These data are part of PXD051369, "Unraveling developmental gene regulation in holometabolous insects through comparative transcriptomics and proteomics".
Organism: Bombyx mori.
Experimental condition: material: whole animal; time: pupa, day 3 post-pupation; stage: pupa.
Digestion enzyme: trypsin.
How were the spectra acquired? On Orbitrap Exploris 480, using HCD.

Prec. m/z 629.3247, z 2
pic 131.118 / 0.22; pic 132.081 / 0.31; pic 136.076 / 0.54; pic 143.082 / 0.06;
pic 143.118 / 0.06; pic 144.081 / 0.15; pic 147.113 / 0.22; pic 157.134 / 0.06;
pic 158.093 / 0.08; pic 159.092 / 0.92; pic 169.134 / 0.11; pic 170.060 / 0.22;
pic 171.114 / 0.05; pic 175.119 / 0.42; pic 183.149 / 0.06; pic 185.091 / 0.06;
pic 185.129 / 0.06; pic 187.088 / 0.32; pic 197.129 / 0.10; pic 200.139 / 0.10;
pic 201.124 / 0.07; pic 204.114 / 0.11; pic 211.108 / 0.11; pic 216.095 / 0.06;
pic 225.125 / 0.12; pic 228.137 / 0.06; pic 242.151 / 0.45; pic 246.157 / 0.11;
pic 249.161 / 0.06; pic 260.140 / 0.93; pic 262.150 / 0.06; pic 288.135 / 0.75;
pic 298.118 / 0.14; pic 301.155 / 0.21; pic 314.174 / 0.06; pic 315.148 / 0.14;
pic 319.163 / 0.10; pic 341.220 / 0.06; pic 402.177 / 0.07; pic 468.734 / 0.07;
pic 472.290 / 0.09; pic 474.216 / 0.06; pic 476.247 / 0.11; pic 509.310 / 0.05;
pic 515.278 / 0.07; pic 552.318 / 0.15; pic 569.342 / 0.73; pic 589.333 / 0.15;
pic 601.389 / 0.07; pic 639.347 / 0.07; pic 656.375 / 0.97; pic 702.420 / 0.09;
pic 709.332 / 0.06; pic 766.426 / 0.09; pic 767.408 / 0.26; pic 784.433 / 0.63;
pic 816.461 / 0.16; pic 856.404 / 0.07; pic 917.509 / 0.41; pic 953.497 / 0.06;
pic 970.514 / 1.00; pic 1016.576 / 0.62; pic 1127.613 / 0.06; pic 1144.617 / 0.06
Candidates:
* TWWQSPPLSR (99%)
Formula: C59H84N16O15; Precursor mass error: +3.7 ppm; Share of listed intensity explained: 54%; Protein match: Laminin subunit alpha (A0A8R2LYW9); Protein's organism: Bombyx mori; Precursor neutral mass: 1256.635 Da
Fragment ions: 175.119 is y1 | 262.150 is y2 | 472.290 is y4 | 569.342 is y5 | 656.375 is y6 | 784.433 is y7 | 970.514 is y8 | 288.135 is b2 | 474.216 is b3 | 158.093 is y1-NH3 | 552.318 is y5-NH3 | 639.347 is y6-NH3 | 766.426 is y7-H2O | 767.408 is y7-NH3 | 260.140 is a2 | 185.091 is internal-SP | 201.124 is internal-LS | 315.148 is internal-WQ | 402.177 is internal-WQS | 159.092 is imm. W